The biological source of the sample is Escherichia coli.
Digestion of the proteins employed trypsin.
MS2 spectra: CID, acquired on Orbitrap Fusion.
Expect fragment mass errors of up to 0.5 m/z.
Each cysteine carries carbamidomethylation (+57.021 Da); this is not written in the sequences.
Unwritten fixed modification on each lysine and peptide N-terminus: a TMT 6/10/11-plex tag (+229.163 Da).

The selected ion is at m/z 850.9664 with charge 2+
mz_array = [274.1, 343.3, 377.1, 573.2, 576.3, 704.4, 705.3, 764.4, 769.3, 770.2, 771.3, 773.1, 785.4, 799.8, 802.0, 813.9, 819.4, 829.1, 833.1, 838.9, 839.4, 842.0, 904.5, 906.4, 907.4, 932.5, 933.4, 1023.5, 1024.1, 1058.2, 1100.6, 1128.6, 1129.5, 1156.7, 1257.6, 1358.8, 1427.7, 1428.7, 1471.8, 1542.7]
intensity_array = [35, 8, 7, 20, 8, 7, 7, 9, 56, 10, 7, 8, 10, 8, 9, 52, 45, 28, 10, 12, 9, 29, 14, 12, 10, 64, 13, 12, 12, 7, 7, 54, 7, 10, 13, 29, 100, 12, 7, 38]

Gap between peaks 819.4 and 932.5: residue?
The residue matching the gap of 113.1 is leucine or isoleucine (L/I), residue mass 113.1.

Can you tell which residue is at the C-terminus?
It is arginine (R).

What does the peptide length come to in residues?
13 amino acid residues.

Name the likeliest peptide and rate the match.
LTTCNIPVPSDVR 99%

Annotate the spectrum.
274.1 [y2 +VR], 573.2 [y5 +PSD], 769.3 [y7 +PV], 1156.7 [y10 +CNI], 1257.6 [y11 +T], 343.3 [b1 +L], 819.4 [b5], 932.5 [b6 +I], 1128.6 [b8 +PV], 1427.7 [b11 +PSD], 904.5 [a6], 1100.6 [a8], 842.0 [precursor-H2O++], 770.2 [y7 13C], 933.4 [b6 13C], 1129.5 [b8 13C], 1428.7 [b11 13C]

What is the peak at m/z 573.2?
Ion: y5. m/z: 573.2. Corresponds to the last 5 residues (PSDVR), charge 1+.

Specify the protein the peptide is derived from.
Phosphoglycerate kinase (pgk, Q8XD03), residues 246 to 258.

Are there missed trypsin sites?
Zero.

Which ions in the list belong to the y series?
y2, y5, y7, y10 and y11.